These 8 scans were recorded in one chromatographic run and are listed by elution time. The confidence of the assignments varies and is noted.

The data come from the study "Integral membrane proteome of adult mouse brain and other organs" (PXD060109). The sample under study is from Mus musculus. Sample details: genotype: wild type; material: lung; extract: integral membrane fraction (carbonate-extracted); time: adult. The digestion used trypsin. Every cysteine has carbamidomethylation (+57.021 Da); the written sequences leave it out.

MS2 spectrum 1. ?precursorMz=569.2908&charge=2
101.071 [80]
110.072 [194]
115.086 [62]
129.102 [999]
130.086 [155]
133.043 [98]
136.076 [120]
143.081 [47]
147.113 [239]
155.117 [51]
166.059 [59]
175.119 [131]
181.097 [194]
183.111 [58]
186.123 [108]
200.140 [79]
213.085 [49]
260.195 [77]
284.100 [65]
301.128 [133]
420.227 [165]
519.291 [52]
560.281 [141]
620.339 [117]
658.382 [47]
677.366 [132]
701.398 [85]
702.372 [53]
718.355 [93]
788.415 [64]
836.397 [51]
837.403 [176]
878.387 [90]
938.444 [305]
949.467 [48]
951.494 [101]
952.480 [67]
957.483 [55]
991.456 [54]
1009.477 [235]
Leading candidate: KATCGTVCLK (firm, 99%)
Ions assigned: y1 (147.113), y2 (260.195), y3 (420.227), y4 (519.291), y5 (620.339), y6 (677.366), y7 (837.403), y8 (938.444), y9 (1009.477), b2 (200.140), b7 (718.355), b8 (878.387), b9 (991.456), y1-18 (129.102), y1-17 (130.086), b2-17 (183.111), p-18(2+) (560.281), Imm-C(cam) (133.043)

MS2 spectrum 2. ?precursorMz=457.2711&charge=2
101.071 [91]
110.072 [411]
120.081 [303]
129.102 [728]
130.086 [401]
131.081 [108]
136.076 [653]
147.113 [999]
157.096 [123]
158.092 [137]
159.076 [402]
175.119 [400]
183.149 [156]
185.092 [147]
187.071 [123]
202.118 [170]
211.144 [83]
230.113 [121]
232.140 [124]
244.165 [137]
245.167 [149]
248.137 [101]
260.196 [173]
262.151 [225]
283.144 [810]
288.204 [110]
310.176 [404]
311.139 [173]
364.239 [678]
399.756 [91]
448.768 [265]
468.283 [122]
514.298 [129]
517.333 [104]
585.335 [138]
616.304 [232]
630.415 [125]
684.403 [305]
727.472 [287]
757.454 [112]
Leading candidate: DAPLKEIK (firm, 99%)
Ions assigned: y1 (147.113), y2 (260.196), y4 (517.333), y5 (630.415), y6 (727.472), y6(2+) (364.239), y7(2+) (399.756), b2 (187.071), y1-18 (129.102), y1-17 (130.086), a2 (159.076), internal-PLKE (468.283)

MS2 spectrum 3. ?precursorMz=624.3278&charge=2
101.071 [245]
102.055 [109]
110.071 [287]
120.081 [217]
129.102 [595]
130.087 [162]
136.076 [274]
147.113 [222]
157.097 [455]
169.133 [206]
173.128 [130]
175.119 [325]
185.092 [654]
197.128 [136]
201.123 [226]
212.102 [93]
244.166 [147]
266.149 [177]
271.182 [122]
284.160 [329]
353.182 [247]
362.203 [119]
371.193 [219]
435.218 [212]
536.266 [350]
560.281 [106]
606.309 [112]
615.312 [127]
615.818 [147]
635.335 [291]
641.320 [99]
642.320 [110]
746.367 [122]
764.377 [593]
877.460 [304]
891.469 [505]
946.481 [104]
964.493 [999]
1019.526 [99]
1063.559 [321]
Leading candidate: SPVSIEVTGSGSK (firm, 99%)
Ions assigned: y1 (147.113), y5 (435.218), y6 (536.266), y7 (635.335), y8 (764.377), y9 (877.460), y10 (964.493), y11 (1063.559), b2 (185.092), b3 (284.160), b4 (371.193), y1-18 (129.102), y1-17 (130.087), y8-18 (746.367), y10-18 (946.481), b3-18 (266.149), b4-18 (353.182), a2 (157.097), p-17(2+) (615.818), internal-PV-28 (169.133), internal-SI-28 (173.128), internal-PV (197.128), internal-SI (201.123), Imm-E (102.055)

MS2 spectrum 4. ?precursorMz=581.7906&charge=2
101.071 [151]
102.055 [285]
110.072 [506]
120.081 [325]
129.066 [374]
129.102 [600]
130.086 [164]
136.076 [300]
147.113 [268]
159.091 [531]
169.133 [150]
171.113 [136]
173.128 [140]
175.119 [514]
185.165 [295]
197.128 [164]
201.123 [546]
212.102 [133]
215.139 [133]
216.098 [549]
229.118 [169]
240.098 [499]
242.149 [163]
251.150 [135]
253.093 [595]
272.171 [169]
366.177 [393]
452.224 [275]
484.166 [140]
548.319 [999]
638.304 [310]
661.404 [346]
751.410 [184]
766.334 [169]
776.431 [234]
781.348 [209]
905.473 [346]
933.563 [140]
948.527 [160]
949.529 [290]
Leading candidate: EQEDLPLYR (firm, 99%)
Ions assigned: y1 (175.119), y4 (548.319), y5 (661.404), y6 (776.431), y7 (905.473), b2-18 (240.098), b4-18 (484.166), a1 (102.055), Imm-Q (101.071), Imm-Y (136.076)

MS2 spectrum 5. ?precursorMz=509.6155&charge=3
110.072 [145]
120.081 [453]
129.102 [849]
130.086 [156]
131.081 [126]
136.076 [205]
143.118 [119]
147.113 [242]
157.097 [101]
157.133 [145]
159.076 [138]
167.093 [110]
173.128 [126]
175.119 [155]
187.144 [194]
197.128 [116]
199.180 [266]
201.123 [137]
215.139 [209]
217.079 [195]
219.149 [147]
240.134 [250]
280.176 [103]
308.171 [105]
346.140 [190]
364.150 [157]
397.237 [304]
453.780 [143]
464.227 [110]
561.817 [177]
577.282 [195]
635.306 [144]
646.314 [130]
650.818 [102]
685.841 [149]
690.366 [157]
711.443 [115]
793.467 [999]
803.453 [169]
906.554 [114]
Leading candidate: GTVFSELPARPPQK (good, 90%)
Ions assigned: y1 (147.113), y7 (793.467), y7(2+) (397.237), y8 (906.554), y8(2+) (453.780), y10(2+) (561.817), b2 (159.076), y1-18 (129.102), y1-17 (130.086), b3-18 (240.134), a2 (131.081), internal-FSE-18 (346.140), internal-FSE (364.150), Imm-F (120.081)

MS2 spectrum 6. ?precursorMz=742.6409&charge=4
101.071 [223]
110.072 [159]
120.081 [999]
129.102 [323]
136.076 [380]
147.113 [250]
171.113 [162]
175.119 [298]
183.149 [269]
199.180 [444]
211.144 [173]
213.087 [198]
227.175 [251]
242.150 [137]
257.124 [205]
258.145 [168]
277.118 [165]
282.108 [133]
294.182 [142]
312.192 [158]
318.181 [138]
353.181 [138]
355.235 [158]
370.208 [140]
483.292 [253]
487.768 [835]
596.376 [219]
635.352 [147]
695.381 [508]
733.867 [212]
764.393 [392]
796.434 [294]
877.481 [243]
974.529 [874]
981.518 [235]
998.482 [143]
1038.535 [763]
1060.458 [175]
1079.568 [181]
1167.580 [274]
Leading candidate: IIQQIVIQNDKGQDPDSTPLENFNIK (good, 90%)
Ions assigned: y1 (147.113), y5 (635.352), y5(2+) (318.181), y6 (764.393), y7 (877.481), y8 (974.529), y8(2+) (487.768), b2 (227.175), b3 (355.235), b4 (483.292), b5 (596.376), y1-18 (129.102), a2 (199.180), internal-PL-28 (183.149), internal-PL (211.144), internal-DP (213.087), internal-IQ (242.150), internal-QQ (257.124), internal-TPL-18 (294.182), internal-TPL (312.192), internal-IQQ (370.208), Imm-Q (101.071), Imm-F (120.081)

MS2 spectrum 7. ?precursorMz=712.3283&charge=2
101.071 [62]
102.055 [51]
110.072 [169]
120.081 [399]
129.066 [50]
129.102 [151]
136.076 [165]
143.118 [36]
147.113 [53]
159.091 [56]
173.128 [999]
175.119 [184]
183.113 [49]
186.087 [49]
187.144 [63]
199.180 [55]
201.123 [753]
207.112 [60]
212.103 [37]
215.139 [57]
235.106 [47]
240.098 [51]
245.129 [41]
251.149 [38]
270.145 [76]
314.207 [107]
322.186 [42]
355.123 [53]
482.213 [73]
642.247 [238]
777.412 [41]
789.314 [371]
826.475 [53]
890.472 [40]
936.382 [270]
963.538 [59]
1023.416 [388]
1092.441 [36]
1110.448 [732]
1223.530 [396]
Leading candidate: SILSSFFCCFR (firm, 99%)
Ions assigned: y1 (175.119), y2 (322.186), y3 (482.213), y4 (642.247), y5 (789.314), y6 (936.382), y7 (1023.416), y8 (1110.448), y9 (1223.530), b2 (201.123), b3 (314.207), y8-18 (1092.441), b2-18 (183.113), a2 (173.128), internal-SF-28 (207.112), internal-SF (235.106), Imm-F (120.081)

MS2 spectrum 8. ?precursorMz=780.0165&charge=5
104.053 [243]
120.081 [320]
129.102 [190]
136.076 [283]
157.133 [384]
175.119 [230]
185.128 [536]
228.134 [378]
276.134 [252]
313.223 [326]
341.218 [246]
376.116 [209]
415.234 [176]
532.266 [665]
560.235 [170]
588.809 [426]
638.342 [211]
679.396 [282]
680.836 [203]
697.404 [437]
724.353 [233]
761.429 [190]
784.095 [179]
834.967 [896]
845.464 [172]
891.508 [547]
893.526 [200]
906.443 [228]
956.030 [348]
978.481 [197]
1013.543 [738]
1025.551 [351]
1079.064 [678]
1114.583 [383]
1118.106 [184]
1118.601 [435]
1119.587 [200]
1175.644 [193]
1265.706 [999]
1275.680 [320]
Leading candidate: RAHLNDLENIVPFLGIGLLYSLSGPDLSTALM[+15.9949]HFR (tentative, 60%); alternatively none of these (tentative, 40%)
Ions assigned: y1 (175.119), y8 (978.481), y12(2+) (680.836), y13(2+) (724.353), b9(2+) (532.266), b10(2+) (588.809), b11 (1275.680), b11(2+) (638.342), b15(2+) (845.464), internal-GIG (228.134), internal-LGIG (341.218), internal-PFLG (415.234), Imm-M (104.053), Imm-F (120.081), Imm-Y (136.076)